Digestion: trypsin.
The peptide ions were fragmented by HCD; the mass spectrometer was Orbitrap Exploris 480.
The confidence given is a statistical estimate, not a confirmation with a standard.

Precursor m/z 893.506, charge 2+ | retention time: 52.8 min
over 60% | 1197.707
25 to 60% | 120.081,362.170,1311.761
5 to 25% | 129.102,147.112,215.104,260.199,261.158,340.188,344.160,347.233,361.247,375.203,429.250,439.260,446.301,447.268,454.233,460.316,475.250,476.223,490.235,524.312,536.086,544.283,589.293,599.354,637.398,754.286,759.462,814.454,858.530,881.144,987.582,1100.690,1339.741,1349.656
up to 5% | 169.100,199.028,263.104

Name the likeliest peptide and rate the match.
VDFLNPIEVGELVTLK
Confidence: confident, 99%
Other candidates: none in contention

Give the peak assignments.
120.081 (imm. F) | 129.102 (y1-H2O) | 147.112 (y1) | 215.104 (b2) | 260.199 (y2) | 261.158 (internal FL) | 263.104 (internal DF) | 340.188 (internal PIE) | 344.160 (b3-H2O) | 361.247 (y3) | 362.170 (b3) | 375.203 (internal FLN) | 454.233 (internal NPIE) | 460.316 (y4) | 475.250 (b4) | 589.293 (b5) | 599.354 (y11^2) | 759.462 (y7) | 858.530 (y8) | 987.582 (y9) | 1197.707 (y11) | 1311.761 (y12)

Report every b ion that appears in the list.
b2, b3, b4 and b5.